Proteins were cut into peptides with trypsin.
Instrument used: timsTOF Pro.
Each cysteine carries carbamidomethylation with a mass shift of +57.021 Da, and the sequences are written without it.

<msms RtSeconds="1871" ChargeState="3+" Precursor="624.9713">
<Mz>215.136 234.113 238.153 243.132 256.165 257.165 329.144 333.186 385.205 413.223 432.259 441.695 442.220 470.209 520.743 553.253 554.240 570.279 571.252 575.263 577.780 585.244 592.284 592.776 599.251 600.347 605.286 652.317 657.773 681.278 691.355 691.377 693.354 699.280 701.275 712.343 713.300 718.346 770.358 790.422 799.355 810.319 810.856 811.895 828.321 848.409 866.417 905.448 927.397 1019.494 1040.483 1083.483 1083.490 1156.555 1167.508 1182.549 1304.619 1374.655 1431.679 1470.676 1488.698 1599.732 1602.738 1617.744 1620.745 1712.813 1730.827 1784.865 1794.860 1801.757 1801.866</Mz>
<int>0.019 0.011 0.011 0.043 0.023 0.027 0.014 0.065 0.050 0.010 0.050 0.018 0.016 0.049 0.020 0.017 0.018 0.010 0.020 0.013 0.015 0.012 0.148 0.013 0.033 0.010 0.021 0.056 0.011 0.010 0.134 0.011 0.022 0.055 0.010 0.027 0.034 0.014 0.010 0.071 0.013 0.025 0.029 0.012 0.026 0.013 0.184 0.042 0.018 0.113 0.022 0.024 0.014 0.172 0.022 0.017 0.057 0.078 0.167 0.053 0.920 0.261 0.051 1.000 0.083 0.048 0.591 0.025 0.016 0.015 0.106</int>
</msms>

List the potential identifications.
AAIEGGAFHNDVVCVGTR
Chance of being right: 99%
Not ruled out: nothing close

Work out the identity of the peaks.
b3-H2O (238.153), internal-IE (243.132), b3 (256.165), internal-NDV (329.144), y3 (333.186), b4 (385.205), y4 (432.259), y5-NH3 (575.263), y5 (592.284), y11²⁺ (652.317), y6 (691.355), y7 (790.422), y8 (905.448), y9 (1019.494), b11 (1083.483), y10 (1156.555), b12 (1182.549), y12 (1374.655), y13 (1431.679), y14-H2O (1470.676), y14 (1488.698), y15-H2O (1599.732), y15 (1617.744), y16-H2O (1712.813), y16 (1730.827), y17 (1801.866)

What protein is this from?
N-succinylarginine dihydrolase 2 (astB2, Q9A7W1), residues 238 to 255.

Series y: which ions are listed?
y3, y4, y5, y6, y7, y8, y9, y10, y11, y12, y13, y14, y15, y16 and y17.

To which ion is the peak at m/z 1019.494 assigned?
m/z 1019.494 is labelled y9, which refers to the last 9 residues (NDVVCVGTR), charge 1+.

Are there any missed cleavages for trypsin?
No missed cleavages.